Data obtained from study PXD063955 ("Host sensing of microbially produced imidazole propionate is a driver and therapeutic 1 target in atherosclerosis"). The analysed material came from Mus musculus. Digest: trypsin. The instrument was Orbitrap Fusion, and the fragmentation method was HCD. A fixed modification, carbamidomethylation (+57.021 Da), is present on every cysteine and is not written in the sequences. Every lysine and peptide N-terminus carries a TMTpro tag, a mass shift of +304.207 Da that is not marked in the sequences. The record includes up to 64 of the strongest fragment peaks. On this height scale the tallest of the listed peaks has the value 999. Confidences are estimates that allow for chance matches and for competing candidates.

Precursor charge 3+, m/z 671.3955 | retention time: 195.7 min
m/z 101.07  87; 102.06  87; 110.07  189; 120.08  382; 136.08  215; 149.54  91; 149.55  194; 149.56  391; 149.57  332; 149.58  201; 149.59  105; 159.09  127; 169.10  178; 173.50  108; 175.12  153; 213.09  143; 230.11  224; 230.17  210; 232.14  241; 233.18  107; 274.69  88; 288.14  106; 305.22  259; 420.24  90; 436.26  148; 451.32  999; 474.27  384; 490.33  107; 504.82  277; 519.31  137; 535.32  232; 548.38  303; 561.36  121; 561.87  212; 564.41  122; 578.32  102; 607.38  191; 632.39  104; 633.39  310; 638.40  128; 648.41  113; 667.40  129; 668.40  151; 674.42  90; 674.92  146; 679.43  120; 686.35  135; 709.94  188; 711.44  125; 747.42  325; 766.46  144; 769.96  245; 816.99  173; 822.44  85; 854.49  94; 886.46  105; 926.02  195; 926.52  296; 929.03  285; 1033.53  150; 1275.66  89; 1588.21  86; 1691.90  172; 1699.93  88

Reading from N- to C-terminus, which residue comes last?
R, that is, arginine.

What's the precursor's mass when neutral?
The calculation (m/z − 1.00728) × 3 returns 2011.165 Da.

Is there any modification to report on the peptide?
No, there is none to report.

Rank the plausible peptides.
KIEFSLPDLEGR
Match probability: 99%

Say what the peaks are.
474.27 (y4), 120.08 (Imm-F), 305.22 (tag ion), 769.96 (b8++), 232.14 (y2), 607.38 (b5++), 175.12 (y1), 1033.53 (y9), 686.35 (y6), 490.33 (b3++), 886.46 (y8), 1275.66 (y11), 102.06 (Imm-E)

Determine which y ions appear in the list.
y1, y2, y4, y6, y8, y9 and y11.